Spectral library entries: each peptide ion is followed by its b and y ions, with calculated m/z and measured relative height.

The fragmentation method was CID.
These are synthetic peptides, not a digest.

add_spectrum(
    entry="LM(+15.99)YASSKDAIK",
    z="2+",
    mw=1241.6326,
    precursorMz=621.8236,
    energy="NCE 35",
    ions=[
    (261.127, 14, "b(2)"),
    (331.234, 18, "y(3)"),
    (410.232, 4, "y(8)^2+"),
    (424.190, 14, "b(3)"),
    (446.261, 7, "y(4)"),
    (491.764, 21, "y(9)^2+"),
    (492.229, 11, "b(9)^2+"),
    (495.227, 7, "b(4)"),
    (548.771, 4, "b(10)^2+"),
    (565.282, 43, "y(10)^2+"),
    (574.356, 7, "y(5)"),
    (582.259, 7, "b(5)"),
    (661.388, 11, "y(6)"),
    (748.420, 39, "y(7)"),
    (819.457, 36, "y(8)"),
    (912.413, 18, "b(8)"),
    (982.520, 100, "y(9)"),
    (983.450, 43, "b(9)"),
    (1096.534, 25, "b(10)")
]
)

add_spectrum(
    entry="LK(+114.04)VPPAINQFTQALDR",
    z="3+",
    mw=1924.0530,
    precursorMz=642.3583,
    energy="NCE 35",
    ions=[
    (228.152, 2, "b(3)^2+"),
    (290.146, 34, "y(2)"),
    (301.666, 1, "y(5)^2+"),
    (325.205, 3, "b(5)^2+"),
    (352.190, 3, "y(6)^2+"),
    (356.229, 12, "b(2)"),
    (360.724, 3, "b(6)^2+"),
    (403.230, 25, "y(3)"),
    (417.266, 16, "b(7)^2+"),
    (425.725, 5, "y(7)^2+"),
    (455.298, 51, "b(3)"),
    (474.267, 63, "y(4)"),
    (489.754, 9, "y(8)^2+"),
    (538.317, 68, "b(9)^2+"),
    (546.775, 32, "y(9)^2+"),
    (552.350, 5, "b(4)"),
    (602.326, 32, "y(5)"),
    (603.317, 41, "y(10)^2+"),
    (611.851, 78, "b(10)^2+"),
    (662.375, 25, "b(11)^2+"),
    (687.362, 3, "y(12)^2+"),
    (703.373, 100, "y(6)"),
    (720.440, 45, "b(6)"),
    (726.404, 49, "b(12)^2+"),
    (735.889, 41, "y(13)^2+"),
    (761.922, 16, "b(13)^2+"),
    (785.423, 12, "y(14)^2+"),
    (818.464, 44, "b(14)^2+"),
    (833.524, 60, "b(7)"),
    (850.442, 64, "y(7)"),
    (875.978, 30, "b(15)^2+"),
    (906.492, 2, "y(15)^2+"),
    (947.567, 9, "b(8)"),
    (978.500, 12, "y(8)"),
    (1075.626, 6, "b(9)"),
    (1092.543, 10, "y(9)")
]
)

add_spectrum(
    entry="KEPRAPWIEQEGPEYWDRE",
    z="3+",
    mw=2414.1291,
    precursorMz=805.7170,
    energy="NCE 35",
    ions=[
    (256.153, 2, "b(4)^2+"),
    (258.145, 2, "b(2)"),
    (304.162, 10, "y(2)"),
    (419.188, 14, "y(3)"),
    (433.238, 6, "b(7)^2+"),
    (489.780, 17, "b(8)^2+"),
    (497.717, 21, "y(7)^2+"),
    (511.299, 3, "b(4)"),
    (526.228, 11, "y(8)^2+"),
    (554.301, 24, "b(9)^2+"),
    (582.336, 16, "b(5)"),
    (590.749, 3, "y(9)^2+"),
    (605.268, 37, "y(4)"),
    (618.330, 16, "b(10)^2+"),
    (654.778, 5, "y(10)^2+"),
    (679.389, 2, "b(6)"),
    (682.852, 85, "b(11)^2+"),
    (711.362, 57, "b(12)^2+"),
    (719.299, 5, "y(11)^2+"),
    (759.889, 4, "b(13)^2+"),
    (768.331, 34, "y(5)"),
    (775.842, 3, "y(12)^2+"),
    (824.410, 17, "b(14)^2+"),
    (865.468, 12, "b(7)"),
    (868.881, 1, "y(13)^2+"),
    (897.374, 13, "y(6)"),
    (905.942, 28, "b(15)^2+"),
    (917.408, 11, "y(14)^2+"),
    (952.926, 3, "y(15)^2+"),
    (978.552, 29, "b(8)"),
    (994.427, 62, "y(7)"),
    (998.981, 16, "b(16)^2+"),
    (1030.977, 2, "y(16)^2+"),
    (1051.448, 99, "y(8)"),
    (1056.495, 32, "b(17)^2+"),
    (1079.503, 100, "y(17)^2+"),
    (1107.595, 24, "b(9)"),
    (1134.545, 8, "b(18)^2+"),
    (1144.024, 19, "y(18)^2+"),
    (1180.491, 27, "y(9)"),
    (1235.653, 7, "b(10)"),
    (1308.549, 11, "y(10)"),
    (1364.696, 7, "b(11)"),
    (1421.717, 8, "b(12)"),
    (1437.592, 11, "y(11)"),
    (1550.676, 2, "y(12)")
]
)

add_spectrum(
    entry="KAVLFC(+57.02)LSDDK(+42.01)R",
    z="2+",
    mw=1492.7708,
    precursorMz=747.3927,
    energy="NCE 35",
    ions=[
    (299.208, 6, "b(3)"),
    (345.224, 76, "y(2)"),
    (360.199, 1, "b(6)^2+"),
    (412.292, 16, "b(4)"),
    (416.741, 1, "b(7)^2+"),
    (460.251, 24, "y(3)"),
    (541.750, 5, "y(8)^2+"),
    (559.360, 25, "b(5)"),
    (575.278, 11, "y(4)"),
    (598.292, 6, "y(9)^2+"),
    (647.827, 3, "y(10)^2+"),
    (662.310, 42, "y(5)"),
    (683.345, 5, "y(11)^2+"),
    (719.391, 19, "b(6)"),
    (775.394, 28, "y(6)"),
    (832.475, 22, "b(7)"),
    (919.507, 10, "b(8)"),
    (935.425, 66, "y(7)"),
    (1034.534, 29, "b(9)"),
    (1082.494, 87, "y(8)"),
    (1149.561, 100, "b(10)"),
    (1195.578, 48, "y(9)"),
    (1294.646, 22, "y(10)"),
    (1319.666, 5, "b(11)"),
    (1365.683, 19, "y(11)")
]
)

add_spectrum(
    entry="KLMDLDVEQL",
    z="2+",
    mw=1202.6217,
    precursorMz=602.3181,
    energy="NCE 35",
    ions=[
    (242.186, 14, "b(2)"),
    (260.160, 15, "y(2)"),
    (373.227, 13, "b(3)"),
    (389.203, 14, "y(3)"),
    (408.220, 3, "b(7)^2+"),
    (472.742, 27, "b(8)^2+"),
    (488.271, 18, "y(4)"),
    (536.771, 100, "b(9)^2+"),
    (716.365, 29, "b(6)"),
    (815.433, 67, "b(7)"),
    (831.409, 9, "y(7)"),
    (944.476, 55, "b(8)"),
    (962.450, 3, "y(8)"),
    (1072.534, 27, "b(9)")
]
)